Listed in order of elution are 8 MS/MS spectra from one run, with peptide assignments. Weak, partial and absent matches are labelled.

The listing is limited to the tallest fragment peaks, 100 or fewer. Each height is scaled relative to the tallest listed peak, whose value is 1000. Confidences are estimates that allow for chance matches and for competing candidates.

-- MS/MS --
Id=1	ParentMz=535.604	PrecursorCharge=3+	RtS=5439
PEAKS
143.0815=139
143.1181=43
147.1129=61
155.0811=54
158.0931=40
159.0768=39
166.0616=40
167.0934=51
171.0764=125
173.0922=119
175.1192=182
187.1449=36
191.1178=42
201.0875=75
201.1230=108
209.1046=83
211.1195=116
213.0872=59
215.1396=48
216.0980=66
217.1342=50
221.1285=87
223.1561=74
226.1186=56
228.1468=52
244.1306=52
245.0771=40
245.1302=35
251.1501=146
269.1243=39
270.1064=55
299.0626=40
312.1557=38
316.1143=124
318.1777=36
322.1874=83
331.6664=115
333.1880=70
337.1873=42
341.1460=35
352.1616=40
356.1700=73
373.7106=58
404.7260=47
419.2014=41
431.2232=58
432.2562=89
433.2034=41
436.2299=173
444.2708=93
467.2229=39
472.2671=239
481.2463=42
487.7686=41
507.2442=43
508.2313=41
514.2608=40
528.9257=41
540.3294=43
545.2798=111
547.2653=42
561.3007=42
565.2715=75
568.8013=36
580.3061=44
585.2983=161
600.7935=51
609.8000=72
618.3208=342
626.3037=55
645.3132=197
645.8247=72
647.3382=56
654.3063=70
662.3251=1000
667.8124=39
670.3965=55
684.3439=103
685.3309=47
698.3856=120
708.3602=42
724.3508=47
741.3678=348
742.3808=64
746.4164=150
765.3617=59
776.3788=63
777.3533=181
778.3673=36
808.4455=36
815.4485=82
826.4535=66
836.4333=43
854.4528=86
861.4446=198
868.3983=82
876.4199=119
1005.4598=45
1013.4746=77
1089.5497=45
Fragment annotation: 147.1129 y1 +K, 318.1777 y3 +NG, 433.2034 y4 +N(deam), 647.3382 y6 +TI, 776.3788 y7 +E, 514.2608 b4, 585.2983 b5 +A, 698.3856 b6 +I
Match: RDEIAIMETIN(deam)NGK (toss-up, 50%) / RDEIAIMETINN(deam)GK (long shot, 20%)
The fragments leave the site open.

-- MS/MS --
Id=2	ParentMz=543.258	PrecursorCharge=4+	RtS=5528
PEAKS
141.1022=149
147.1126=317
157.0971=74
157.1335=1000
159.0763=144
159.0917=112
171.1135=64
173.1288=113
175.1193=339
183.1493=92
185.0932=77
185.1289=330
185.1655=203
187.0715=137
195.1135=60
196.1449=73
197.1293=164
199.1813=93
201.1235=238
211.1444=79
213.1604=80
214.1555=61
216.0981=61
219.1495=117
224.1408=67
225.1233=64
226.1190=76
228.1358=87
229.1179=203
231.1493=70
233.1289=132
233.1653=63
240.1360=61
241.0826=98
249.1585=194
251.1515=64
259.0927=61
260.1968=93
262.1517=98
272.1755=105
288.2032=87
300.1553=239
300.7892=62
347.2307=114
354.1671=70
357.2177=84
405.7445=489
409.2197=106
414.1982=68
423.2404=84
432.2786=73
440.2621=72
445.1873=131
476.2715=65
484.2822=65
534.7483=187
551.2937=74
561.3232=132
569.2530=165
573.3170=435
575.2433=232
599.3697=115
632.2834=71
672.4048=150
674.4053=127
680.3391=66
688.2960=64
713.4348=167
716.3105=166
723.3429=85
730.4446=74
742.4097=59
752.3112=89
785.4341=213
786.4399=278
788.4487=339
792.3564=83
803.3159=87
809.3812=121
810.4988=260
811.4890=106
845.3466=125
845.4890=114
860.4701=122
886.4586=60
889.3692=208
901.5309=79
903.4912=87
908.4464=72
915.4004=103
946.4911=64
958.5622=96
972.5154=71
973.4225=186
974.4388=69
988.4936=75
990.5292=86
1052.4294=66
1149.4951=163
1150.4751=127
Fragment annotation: 147.1126 y1 +K, 752.3112 y5, 889.3692 y6 +H, 445.1873 y6^2, 1052.4294 y7 +Y, 1149.4951 y8 +P, 575.2433 y8^2, 423.2404 b3 +KFF, 551.2937 b4 +Q, 680.3391 b5 +E, 809.3812 b6 +E, 908.4464 b7 +V, 632.2834 b14^3, 792.3564 b6-NH3, 159.0917 W immonium
Match: KFFQEEVIPYHEEW(diox)EK (long shot, 35%)

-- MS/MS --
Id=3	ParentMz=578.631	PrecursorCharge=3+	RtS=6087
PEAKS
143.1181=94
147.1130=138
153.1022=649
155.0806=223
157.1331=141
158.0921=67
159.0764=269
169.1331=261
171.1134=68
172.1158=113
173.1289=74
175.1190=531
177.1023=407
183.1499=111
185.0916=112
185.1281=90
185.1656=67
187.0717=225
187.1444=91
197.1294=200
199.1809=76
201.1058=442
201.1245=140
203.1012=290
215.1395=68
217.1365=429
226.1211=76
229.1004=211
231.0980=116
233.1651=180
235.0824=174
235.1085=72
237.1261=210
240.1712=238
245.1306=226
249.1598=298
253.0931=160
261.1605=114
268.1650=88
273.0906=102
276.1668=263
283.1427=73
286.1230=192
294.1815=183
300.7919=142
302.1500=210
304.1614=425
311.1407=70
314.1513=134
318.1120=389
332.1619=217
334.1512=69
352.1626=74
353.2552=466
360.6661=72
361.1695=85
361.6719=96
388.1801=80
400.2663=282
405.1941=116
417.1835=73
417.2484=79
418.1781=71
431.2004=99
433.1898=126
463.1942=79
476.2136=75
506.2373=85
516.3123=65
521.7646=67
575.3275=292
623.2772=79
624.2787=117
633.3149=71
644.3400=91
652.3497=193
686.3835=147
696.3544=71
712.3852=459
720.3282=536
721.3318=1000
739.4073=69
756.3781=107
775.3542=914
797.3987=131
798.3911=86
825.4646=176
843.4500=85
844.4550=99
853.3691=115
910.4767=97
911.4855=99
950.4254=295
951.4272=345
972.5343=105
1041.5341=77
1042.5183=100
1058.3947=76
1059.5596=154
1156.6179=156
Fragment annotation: 175.1190 y1 +R, 575.3275 y4 +SQK(cam), 712.3852 y5 +H, 825.4646 y6 +I, 972.5343 y7 +F, 1059.5596 y8 +S, 1156.6179 y9 +P, 652.3497 y10^2 +F, 187.0717 b2 +DA, 318.1120 b3 +M, 431.2004 b4 +L, 158.0921 y1-NH3, 159.0764 a2
Match: DAMLFPSFIHSQK(cam)R (likely, 70%)

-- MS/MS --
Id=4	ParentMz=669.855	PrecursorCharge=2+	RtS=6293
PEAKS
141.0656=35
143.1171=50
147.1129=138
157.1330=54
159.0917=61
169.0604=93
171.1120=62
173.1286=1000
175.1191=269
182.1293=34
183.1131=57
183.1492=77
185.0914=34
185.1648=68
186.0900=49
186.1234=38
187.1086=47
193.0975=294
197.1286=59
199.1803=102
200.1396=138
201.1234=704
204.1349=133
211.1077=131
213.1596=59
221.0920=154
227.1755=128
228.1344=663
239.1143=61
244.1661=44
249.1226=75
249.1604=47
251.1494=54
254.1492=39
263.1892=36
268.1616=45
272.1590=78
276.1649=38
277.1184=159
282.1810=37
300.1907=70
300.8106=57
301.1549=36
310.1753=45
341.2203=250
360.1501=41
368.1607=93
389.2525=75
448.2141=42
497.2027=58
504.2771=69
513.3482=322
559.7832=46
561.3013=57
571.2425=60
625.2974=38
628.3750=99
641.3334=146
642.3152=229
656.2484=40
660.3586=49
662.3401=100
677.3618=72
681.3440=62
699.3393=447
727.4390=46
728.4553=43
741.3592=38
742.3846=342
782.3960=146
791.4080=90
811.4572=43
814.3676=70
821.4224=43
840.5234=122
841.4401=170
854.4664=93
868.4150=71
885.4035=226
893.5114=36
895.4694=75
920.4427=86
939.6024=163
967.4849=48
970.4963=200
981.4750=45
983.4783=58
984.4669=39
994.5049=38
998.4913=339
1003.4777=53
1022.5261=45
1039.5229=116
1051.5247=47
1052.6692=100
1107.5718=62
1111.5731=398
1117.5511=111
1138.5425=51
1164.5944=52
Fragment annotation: 147.1129 y1 +K, 204.1349 y2 +G, 677.3618 y7, 814.3676 y8 +D(na), 885.4035 y9 +A, 998.4913 y10 +L, 1111.5731 y11 +L, 228.1344 b2 +VQ, 341.2203 b3 +L, 662.3401 b6 +LAD(na), 186.1234 y2-H2O, 187.1086 y2-NH3, 981.4750 y10-NH3, 211.1077 b2-NH3, 742.3846 b7-NH3, 970.4963 b10-H2O, 1117.5511 b11-H2O, 200.1396 a2
Match: VQLLADPTGAFGK and a sodium ion in place of a proton (+21.982 Da), position not fixed by the fragments (very likely, 90%)

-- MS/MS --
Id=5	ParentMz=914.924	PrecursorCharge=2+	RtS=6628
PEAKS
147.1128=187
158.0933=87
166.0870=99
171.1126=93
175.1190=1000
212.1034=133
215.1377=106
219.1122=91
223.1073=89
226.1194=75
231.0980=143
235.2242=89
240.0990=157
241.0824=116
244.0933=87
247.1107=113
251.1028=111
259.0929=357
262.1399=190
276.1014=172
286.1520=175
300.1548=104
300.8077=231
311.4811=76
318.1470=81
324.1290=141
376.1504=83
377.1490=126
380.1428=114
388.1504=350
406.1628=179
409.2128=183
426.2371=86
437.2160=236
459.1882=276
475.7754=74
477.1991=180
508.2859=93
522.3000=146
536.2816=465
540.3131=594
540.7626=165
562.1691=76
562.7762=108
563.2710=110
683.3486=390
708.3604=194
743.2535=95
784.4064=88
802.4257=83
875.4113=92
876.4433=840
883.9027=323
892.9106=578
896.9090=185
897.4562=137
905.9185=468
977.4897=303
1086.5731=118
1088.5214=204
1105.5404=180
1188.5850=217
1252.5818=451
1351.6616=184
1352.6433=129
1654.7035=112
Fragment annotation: 147.1128 y1 +K, 262.1399 y2 +D, 409.2128 y3 +F, 522.3000 y4 +L, 708.3604 y6 +GE, 876.4433 y8 +PA, 977.4897 y9 +T, 1105.5404 y10 +Q, 1252.5818 y11 +M(ox), 1351.6616 y12 +V, 259.0929 b2 +EE, 406.1628 b3 +F, 477.1991 b4 +A, 1088.5214 y10-NH3, 1188.5850 y11-CH4SO, 241.0824 b2-H2O, 388.1504 b3-H2O, 459.1882 b4-H2O, 231.0980 a2, 905.9185 precursor-NH3^2, 226.1194 internal-PAG, 300.1548 internal-GEL, 318.1470 internal-AVM(ox), 377.1490 internal-M(ox)QT
Match: EEFAVM(ox)QTPAGELFDK selected as M+1 (near certain, 99%)

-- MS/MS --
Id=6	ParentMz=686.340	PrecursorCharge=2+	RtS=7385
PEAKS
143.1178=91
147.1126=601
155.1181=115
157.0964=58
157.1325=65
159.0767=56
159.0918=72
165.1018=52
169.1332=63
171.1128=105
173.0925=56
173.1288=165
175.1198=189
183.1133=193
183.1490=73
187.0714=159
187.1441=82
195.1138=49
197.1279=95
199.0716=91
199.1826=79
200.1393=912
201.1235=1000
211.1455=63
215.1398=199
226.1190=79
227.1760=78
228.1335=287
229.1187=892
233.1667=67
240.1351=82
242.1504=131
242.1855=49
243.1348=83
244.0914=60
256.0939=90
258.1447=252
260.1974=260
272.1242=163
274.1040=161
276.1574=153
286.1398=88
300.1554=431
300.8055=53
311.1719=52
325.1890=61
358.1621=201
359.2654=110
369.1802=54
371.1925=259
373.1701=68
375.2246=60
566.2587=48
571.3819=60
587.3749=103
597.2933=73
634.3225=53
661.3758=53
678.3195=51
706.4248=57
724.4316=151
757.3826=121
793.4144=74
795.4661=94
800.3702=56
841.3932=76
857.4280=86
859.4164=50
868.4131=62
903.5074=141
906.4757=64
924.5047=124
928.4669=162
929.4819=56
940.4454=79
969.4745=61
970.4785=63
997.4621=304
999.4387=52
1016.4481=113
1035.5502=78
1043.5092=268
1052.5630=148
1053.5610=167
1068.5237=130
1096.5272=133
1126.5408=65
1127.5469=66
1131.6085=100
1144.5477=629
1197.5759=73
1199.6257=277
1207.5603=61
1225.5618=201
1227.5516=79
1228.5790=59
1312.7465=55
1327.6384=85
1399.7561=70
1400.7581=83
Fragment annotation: 147.1126 y1 +K, 276.1574 y2 +E, 375.2246 y3 +V, 597.2933 y5 +AE(na), 857.4280 y7 +FL, 928.4669 y8 +A, 1043.5092 y9 +D, 1144.5477 y10 +T, 228.1335 b2 +NL, 997.4621 b9, 1096.5272 b10 +V, 1225.5618 b11 +E, 258.1447 y2-H2O, 1126.5408 y10-H2O, 311.1719 b3-H2O, 757.3826 b7-H2O, 1207.5603 b11-H2O, 200.1393 a2, 1197.5759 a11, 1127.5469 y10-H2O M+1
Match: NLTDAFLAEVEK plus a sodium ion in place of a proton (+21.982 Da), site not determined (very likely, 90%)

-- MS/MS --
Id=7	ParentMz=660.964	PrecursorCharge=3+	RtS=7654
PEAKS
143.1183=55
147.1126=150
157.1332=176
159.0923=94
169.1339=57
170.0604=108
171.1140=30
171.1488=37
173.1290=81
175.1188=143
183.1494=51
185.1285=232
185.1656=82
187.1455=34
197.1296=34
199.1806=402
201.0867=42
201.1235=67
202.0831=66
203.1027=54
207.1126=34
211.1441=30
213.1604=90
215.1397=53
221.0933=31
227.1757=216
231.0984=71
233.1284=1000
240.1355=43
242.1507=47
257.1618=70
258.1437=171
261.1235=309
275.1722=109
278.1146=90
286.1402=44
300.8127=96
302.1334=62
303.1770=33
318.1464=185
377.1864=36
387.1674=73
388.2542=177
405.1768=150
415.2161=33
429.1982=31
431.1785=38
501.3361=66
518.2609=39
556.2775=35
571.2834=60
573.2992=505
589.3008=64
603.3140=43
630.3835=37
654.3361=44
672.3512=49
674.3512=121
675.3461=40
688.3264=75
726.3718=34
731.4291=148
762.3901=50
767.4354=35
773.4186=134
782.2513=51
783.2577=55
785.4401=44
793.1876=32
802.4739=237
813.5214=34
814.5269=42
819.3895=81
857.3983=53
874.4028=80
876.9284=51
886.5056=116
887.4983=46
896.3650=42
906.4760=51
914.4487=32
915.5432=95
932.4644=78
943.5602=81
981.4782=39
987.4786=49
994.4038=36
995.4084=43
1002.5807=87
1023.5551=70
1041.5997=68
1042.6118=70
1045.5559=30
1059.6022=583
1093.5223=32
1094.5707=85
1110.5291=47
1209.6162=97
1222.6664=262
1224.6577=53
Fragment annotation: 175.1188 y1 +R, 573.2992 y5, 688.3264 y6 +D, 874.4028 y7 +W, 987.4786 y8 +I, 185.1285 b2 +IA, 782.2513 b8, 994.4038 b10 +IV, 556.2775 y5-NH3, 157.1332 a2, 159.0923 W immonium, 995.4084 b10 M+1
Match: IAVGSDADIVIWDPEATR plus an iron(III) ion in place of three protons (+52.911 Da), site not determined (toss-up, 40%)

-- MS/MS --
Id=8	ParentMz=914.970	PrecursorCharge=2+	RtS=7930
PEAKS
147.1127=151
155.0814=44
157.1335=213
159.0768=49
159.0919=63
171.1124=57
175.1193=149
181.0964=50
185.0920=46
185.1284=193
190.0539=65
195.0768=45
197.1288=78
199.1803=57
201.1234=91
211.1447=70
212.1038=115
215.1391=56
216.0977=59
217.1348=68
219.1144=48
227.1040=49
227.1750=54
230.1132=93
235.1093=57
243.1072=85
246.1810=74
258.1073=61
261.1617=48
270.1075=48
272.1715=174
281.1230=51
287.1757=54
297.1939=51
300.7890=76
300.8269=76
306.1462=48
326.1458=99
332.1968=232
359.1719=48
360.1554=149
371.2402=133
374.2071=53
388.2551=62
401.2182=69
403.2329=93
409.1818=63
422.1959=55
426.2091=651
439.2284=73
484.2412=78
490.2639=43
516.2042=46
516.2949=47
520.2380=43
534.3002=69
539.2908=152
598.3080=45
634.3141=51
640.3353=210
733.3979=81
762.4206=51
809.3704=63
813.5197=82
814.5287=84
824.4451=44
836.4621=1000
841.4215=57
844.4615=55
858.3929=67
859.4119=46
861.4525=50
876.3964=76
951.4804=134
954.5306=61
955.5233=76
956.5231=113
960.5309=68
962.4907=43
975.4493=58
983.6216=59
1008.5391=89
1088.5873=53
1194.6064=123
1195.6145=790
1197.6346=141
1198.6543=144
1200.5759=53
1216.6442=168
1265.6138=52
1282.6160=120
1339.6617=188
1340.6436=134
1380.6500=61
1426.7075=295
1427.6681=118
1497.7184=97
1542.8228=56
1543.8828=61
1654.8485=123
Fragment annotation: 175.1193 y1 +R, 426.2091 y4 +PD(-h2o)G, 539.2908 y5 +L, 640.3353 y6 +T, 836.4621 y8 +PV, 951.4804 y9 +D, 1195.6145 y11 +PF, 598.3080 y11^2, 1339.6617 y13 +GS, 1426.7075 y14 +S, 1497.7184 y15 +A, 185.1284 b2 +AI, 332.1968 b3 +F, 403.2329 b4 +A, 490.2639 b5 +S, 634.3141 b7 +GS, 409.1818 y4-NH3, 1265.6138 y12-NH3, 975.4493 b10-H2O, 157.1335 a2, 159.0768 internal-AS, 185.0920 internal-SP, 195.0768 internal-PD(-h2o), 197.1288 internal-PV, 201.1234 internal-VT, 211.1447 internal-LP, 215.1391 internal-TL, 216.0977 internal-ASG, 219.1144 internal-FA, 261.1617 internal-IF, 306.1462 internal-FAS, 360.1554 internal-PFD
Match: AIFASGSPFDPVTLPD(-h2o)GR (very likely, 85%)

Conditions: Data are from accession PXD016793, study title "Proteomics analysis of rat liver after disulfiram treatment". The specimen is from Rattus norvegicus. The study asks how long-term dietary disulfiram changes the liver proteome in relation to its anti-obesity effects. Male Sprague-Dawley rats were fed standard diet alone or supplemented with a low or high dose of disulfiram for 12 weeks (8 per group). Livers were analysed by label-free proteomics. Sample conditions: strain: Sprague-Dawley; material: liver; treatment: disulfiram; dose: 100 mg/kg body weight; medium: standard diet; time: 12 weeks. Protease for the digest: trypsin. The measurements used Q Exactive as the mass spectrometer and HCD for fragmentation.